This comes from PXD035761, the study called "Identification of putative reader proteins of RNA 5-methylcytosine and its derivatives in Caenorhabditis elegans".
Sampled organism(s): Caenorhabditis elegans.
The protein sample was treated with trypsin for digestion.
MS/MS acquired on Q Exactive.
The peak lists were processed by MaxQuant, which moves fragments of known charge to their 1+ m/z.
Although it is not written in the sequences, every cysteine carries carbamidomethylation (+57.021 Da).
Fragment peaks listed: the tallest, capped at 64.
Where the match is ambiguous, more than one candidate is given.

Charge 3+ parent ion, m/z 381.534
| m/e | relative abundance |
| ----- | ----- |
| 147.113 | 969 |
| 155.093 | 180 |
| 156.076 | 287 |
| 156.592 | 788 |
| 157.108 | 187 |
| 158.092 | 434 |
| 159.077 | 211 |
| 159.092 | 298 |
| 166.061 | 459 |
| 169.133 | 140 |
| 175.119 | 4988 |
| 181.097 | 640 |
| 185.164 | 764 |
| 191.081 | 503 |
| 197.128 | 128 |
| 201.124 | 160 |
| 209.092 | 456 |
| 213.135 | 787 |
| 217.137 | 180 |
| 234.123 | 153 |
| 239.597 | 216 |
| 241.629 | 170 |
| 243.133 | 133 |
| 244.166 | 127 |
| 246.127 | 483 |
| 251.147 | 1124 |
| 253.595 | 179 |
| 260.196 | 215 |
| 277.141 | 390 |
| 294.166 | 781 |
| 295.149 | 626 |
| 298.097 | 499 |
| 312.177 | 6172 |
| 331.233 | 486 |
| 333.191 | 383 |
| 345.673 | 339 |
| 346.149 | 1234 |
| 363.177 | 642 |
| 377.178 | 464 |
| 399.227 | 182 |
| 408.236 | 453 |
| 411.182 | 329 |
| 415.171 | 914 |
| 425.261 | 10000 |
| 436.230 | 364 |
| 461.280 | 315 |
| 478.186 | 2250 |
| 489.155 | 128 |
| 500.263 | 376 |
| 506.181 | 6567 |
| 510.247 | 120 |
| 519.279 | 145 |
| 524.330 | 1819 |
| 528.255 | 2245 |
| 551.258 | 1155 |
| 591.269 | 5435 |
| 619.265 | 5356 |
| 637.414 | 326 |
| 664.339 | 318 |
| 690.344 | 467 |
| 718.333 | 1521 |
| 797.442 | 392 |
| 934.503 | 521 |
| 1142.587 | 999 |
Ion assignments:
175.119 → y1 +R
312.177 → y2 +H
156.592 → y2++
425.261 → y3 +I
213.135 → y3++
524.330 → y4 +V
637.414 → y5 +L
797.442 → y6 +C
399.227 → y6++
934.503 → y7 +H
209.092 → b2 +[Gln->pyro-Glu]-QP
346.149 → b3 +H
506.181 → b4 +C
253.595 → b4++
619.265 → b5 +L
718.333 → b6 +V
157.108 → y1-H2O
158.092 → y1-NH3
294.166 → y2-H2O
295.149 → y2-NH3
408.236 → y3-NH3
191.081 → b2-H2O
489.155 → b4-NH3
181.097 → a2
478.186 → a4
591.269 → a5
1142.587 → p
298.097 → internal HC
411.182 → internal HCL
510.247 → internal HCLV
Assignment: [Gln->pyro-Glu]-QPHCLVIHR (confident, 99%)
Modified residues: cyclisation to pyroglutamate on the N-terminus
Theoretical neutral mass: 1141.5815 Da
Bonds covered: 7 of 8
Species: Caenorhabditis elegans
Order not shown by the fragments: Q1-P2